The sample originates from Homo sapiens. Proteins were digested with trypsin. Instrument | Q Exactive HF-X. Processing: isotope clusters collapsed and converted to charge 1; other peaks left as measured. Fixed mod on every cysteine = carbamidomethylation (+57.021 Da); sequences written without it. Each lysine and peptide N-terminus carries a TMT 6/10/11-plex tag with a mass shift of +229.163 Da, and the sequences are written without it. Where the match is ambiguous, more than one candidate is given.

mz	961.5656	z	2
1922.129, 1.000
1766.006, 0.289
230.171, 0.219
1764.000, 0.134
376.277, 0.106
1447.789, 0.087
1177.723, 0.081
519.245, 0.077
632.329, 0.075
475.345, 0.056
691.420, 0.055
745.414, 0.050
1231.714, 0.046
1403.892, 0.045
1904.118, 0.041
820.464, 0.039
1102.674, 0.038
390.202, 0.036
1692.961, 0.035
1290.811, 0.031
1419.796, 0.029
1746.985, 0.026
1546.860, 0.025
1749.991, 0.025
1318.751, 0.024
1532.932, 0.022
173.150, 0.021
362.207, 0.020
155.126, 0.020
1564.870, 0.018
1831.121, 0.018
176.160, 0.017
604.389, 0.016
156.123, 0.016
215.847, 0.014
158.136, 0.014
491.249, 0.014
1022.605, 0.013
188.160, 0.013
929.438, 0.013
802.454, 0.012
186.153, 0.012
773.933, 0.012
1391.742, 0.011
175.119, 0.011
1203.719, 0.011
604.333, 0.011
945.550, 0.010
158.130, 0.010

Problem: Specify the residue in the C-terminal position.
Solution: Lysine, symbol K.

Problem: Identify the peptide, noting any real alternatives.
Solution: CELIKESEVK
Confidence in the match: 99%
Competing matches: nothing close

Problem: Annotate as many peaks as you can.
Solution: 230.171 (whole tag), 362.207 (a1), 376.277 (y1), 390.202 (b1), 475.345 (y2), 491.249 (a2), 519.245 (b2), 604.333 (a3), 604.389 (y3), 632.329 (b3), 691.420 (y4), 745.414 (b4), 773.933 (b9^2), 802.454 (y5-H2O), 820.464 (y5), 1102.674 (b5), 1177.723 (y6), 1203.719 (a6), 1231.714 (b6), 1290.811 (y7), 1318.751 (b7), 1403.892 (y8), 1419.796 (a8), 1447.789 (b8), 1532.932 (y9), 1546.860 (b9), 1922.129 (precursor)

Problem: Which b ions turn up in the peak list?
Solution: b1, b2, b3, b4, b5, b6, b7, b8 and b9.

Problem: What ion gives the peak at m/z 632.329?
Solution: Assignment for m/z 632.329: b3, i.e. the first 3 residues (CEL), charge 1+.

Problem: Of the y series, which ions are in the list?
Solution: y1, y2, y3, y4, y5, y6, y7, y8 and y9.